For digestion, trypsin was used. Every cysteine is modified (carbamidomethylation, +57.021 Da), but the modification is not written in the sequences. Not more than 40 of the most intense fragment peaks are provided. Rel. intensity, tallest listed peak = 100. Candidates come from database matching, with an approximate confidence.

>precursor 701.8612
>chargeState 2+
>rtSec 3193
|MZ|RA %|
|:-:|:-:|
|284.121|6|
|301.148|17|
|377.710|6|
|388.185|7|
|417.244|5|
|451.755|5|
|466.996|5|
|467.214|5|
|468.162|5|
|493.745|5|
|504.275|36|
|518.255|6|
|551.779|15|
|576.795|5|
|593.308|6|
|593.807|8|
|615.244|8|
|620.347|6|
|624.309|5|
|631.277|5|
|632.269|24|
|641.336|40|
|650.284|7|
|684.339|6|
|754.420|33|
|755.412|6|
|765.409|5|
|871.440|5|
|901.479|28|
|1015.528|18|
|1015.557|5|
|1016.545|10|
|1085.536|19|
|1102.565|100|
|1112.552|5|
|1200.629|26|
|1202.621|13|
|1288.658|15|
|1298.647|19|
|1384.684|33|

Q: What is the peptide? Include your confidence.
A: NSVSNFLHSLER [very strong, 99%]

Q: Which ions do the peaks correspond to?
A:
m/z 417.244: y3
m/z 504.275: y4
m/z 641.336: y5
m/z 754.420: y6
m/z 377.710: y6²⁺
m/z 901.479: y7
m/z 1015.528: y8
m/z 1102.565: y9
m/z 551.779: y9²⁺
m/z 1288.658: y11
m/z 301.148: b3
m/z 388.185: b4
m/z 493.745: b9²⁺
m/z 624.309: y5-NH3
m/z 1085.536: y9-NH3
m/z 284.121: b3-NH3
m/z 631.277: b6-H2O
m/z 632.269: b6-NH3

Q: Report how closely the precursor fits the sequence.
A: Since the calculated m/z is 701.8573, the error works out to +5.5 ppm.

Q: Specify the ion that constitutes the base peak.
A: The m/z 1102.565 peak is y9, meaning the last 9 residues (SNFLHSLER), charge 1+.